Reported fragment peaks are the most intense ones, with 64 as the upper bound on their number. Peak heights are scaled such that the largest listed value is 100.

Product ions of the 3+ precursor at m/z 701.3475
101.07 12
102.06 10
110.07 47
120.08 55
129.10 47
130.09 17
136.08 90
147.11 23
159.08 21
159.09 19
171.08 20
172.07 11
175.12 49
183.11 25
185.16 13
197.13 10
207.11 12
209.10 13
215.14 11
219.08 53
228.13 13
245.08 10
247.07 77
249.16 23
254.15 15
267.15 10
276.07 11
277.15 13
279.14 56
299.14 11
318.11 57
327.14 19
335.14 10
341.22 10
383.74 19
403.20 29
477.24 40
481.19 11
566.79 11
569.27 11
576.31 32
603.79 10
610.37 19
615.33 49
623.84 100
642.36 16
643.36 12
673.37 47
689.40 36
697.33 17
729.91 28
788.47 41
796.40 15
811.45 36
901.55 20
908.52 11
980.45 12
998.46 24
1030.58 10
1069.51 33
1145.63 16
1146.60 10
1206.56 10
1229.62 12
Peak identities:
| m/z | ion |
|---|---|
| 623.84 | y12++ |
| 136.08 | imm. Y |
| 247.07 | b2 |
| 318.11 | b3 |
| 219.08 | a2 |
| 615.33 | y12-NH3++ |
| 175.12 | y1 |
| 673.37 | y13++ |
| 811.45 | y15++ |
| 729.91 | y14++ |
| 610.37 | y6 |
| 383.74 | y7++ |
| 566.79 | y11-NH3++ |
Proposed peptide: DMAYYIVPPNGDRPLGPAR (very likely)
Theoretical neutral mass: 2101.0415 Da | Precursor mass error: -9.9 ppm | Matched intensity: 39% | Backbone bonds with an ion: 9 of 18 | Protein: P-loop containing nucleoside triphosphate hydrolase protein (NCU00102, Q7RYM6) | Organism: Neurospora crassa | Observed mass: 2101.021 Da | Order not shown by the fragments: D1-M2, P8-D12, P14-A18

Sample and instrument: Species sampled: Neurospora crassa. Sample details: strain: FGSC 2489; genotype: wild type; medium: Vogel's salts, pre-grown on 2% sucrose; treatment: cellobiose; dose: 0.5%; time: 2 minute. The enzyme used for digestion was trypsin. Instrument used: Q Exactive.